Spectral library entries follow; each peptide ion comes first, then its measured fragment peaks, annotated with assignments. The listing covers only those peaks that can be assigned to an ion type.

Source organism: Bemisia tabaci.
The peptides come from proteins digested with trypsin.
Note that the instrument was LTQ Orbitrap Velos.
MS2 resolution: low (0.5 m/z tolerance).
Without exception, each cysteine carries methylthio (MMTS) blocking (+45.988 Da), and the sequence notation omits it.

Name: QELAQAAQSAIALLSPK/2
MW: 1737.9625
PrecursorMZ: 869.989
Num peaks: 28
557.3 40 y5
623.2 50 b6-H2O
624.3 154 b6-NH3
628.5 104 y6
741.5 107 y7 or y15++
812.5 99 y8
813.6 51 y8 isotope
840.3 88 b8
861.1 999 precursor-H2O++
899.4 185 y9
900.5 52 y9 isotope
927.3 56 b9
1027.5 234 y10
1028.5 66 y10 isotope
1094.4 42 b11-NH3
1098.4 401 y11
1099.5 128 y11 isotope
1169.5 262 y12
1170.6 91 y12 isotope
1182.6 43 b12
1278.5 49 b13-NH3
1297.6 126 y13
1298.7 90 y13 isotope
1368.6 109 y14
1369.7 39 y14 isotope
1391.6 67 b14-NH3
1408.6 99 b14
1409.6 84 b14 isotope
Confidence: 0.99

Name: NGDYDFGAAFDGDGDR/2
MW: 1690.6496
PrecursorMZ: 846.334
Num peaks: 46
519.2 307 y5
520.2 34 y5 isotope
547.1 52 b5-H2O
548.2 57 b5-NH3
565.2 124 b5
634.2 366 y6
635.3 40 y6 isotope
694.4 107 b6-H2O or y13-H2O++
695.3 147 b6-NH3
696.3 34 b6-NH3 isotope
712.3 176 b6
713.3 40 b6 isotope
751.3 95 b7-H2O
763.3 51 y7-H2O
769.2 84 b7
781.3 704 y7
782.3 113 y7 isotope
822.4 181 b8-H2O
834.3 79 y8-H2O
835.4 52 y8-H2O isotope
837.5 151 precursor-H2O++
852.3 316 y8
853.2 80 y8 isotope
893.3 81 b9-H2O
894.3 112 b9-NH3
895.4 55 b9-NH3 isotope
911.3 224 b9
912.2 80 b9 isotope
923.3 270 y9
924.3 84 y9 isotope
980.3 999 y10
981.3 265 y10 isotope
1040.3 71 b10-H2O
1041.2 77 b10-NH3
1058.2 150 b10
1059.4 73 b10 isotope
1127.3 552 y11
1128.3 182 y11 isotope
1173.2 143 b11
1174.3 62 b11 isotope
1242.3 342 y12
1243.4 107 y12 isotope
1345.3 47 b13
1405.3 209 y13
1406.3 76 y13 isotope
1517.4 33 b15
Confidence: 0.99

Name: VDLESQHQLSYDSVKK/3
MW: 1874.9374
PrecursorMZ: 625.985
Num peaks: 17
215.2 43 b2
457.3 41 b4
554.8 393 y14+++
576.3 86 y5
577.3 25 y5 isotope
593.3 154 y15+++
666.9 26 y11++
708.4 36 b12++
710.5 483 y12++
739.3 51 y6
740.4 23 y6 isotope
766.0 85 y13-H2O++
775.1 335 y13++
826.3 103 y7
827.4 28 y7 isotope
831.6 999 y14++
889.1 321 y15++
Confidence: 0.99

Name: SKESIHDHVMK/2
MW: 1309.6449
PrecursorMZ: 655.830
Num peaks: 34
216.1 43 b2
517.4 137 b9++
527.3 66 b5-H2O
539.3 91 y9-H2O++
545.2 178 b5
548.4 110 y9++
582.9 326 b10++
611.2 39 y5-H2O
612.3 85 y10++
629.3 173 y5
630.3 41 y5 isotope
647.0 999 precursor-H2O++
664.4 39 b6-H2O
682.3 142 b6
683.3 35 b6 isotope
748.4 73 y6-H2O
766.3 292 y6
767.3 81 y6 isotope
779.3 26 b7-H2O
797.3 335 b7
798.3 91 b7 isotope
879.4 48 y7
934.4 68 b8
948.4 39 y8-H2O
949.3 24 y8-H2O isotope
966.4 179 y8
967.4 113 y8 isotope
1033.3 195 b9
1034.3 105 b9 isotope
1077.3 68 y9-H2O
1095.4 167 y9
1096.4 68 y9 isotope
1164.4 120 b10
1165.5 58 b10 isotope
Confidence: 0.99

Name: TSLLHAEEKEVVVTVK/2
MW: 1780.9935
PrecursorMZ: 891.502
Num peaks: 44
524.3 131 a5
534.3 142 b5-H2O
545.4 134 y5
552.3 255 b5
553.3 65 b5 isotope
615.8 107 y11++
623.3 306 b6
624.3 62 b6 isotope
644.5 112 y6
669.0 417 b12++
684.5 999 y12++
724.4 92 a7
740.9 326 y13++
752.4 246 b7
753.4 65 b7 isotope
755.3 138 y7-H2O
773.5 148 y7
774.4 60 y7 isotope
797.5 232 y14++
841.1 60 y15++
863.4 67 b8-H2O
881.4 426 b8
882.6 686 precursor-H2O++
901.5 167 y8
1009.3 159 b9
1030.5 259 y9
1031.5 127 y9 isotope
1120.5 146 b10-H2O
1138.4 80 b10
1141.6 60 y10-H2O
1159.5 483 y10
1160.5 247 y10 isotope
1230.5 850 y11
1231.6 363 y11 isotope
1237.5 312 b11
1238.5 84 b11 isotope
1336.5 351 b12
1337.5 188 b12 isotope
1367.6 403 y12
1368.6 246 y12 isotope
1435.6 450 b13
1436.6 257 b13 isotope
1536.6 150 b14
1537.6 94 b14 isotope
Confidence: 0.99